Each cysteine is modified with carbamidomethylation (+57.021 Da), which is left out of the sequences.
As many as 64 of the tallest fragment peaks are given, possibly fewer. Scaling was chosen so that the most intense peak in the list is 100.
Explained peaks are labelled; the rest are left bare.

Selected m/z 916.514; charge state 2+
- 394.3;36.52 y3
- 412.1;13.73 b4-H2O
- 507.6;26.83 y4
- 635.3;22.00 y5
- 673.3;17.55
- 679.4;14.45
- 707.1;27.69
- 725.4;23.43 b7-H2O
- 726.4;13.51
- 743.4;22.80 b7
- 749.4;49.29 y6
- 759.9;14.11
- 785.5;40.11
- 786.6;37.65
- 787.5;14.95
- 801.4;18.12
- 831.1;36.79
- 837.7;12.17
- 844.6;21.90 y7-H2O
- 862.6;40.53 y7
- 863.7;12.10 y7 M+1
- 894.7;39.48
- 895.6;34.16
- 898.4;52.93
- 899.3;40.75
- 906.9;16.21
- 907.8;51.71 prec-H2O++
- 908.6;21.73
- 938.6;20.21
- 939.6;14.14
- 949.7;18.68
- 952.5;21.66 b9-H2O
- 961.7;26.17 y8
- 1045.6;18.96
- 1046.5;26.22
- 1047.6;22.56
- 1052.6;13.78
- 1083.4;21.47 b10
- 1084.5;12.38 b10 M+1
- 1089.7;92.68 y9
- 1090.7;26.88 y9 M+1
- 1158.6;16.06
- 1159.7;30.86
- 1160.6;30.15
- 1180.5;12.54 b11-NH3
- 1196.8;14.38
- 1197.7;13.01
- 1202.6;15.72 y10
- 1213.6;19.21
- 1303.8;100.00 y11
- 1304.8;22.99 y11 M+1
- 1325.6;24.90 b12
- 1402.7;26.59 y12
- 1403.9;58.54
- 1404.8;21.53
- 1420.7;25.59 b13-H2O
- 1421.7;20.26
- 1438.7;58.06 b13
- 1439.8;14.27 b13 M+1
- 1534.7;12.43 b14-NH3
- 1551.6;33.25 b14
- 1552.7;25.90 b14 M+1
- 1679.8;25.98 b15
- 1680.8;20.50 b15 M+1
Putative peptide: ENDAVTIQVLNQLIQK[Label:13C(6)] (99%)
Modifications: a heavy SILAC label on K16; Formula: C73[13C]6H136N22O27; Monoisotopic mass: 1831.0147 Da; Bonds covered: 12 of 15; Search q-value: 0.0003; Source protein: Vacuolar protein sorting-associated protein 35 (Vps35, Q9EQH3); Position in protein: 734-749; Measured neutral mass: 1831.013 Da; Stretches of unproven order: E1-A4

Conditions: The specimen is from Mus musculus. Sample details: strain: TtT/GF; material: cultured cells; silac mix: vehicle (light) and SB431542 TGFβ receptor I inhibitor (heavy); fraction: fraction 2. The enzyme used for digestion was trypsin. Instrument = LTQ Orbitrap. Fragment tolerance: 0.5 m/z.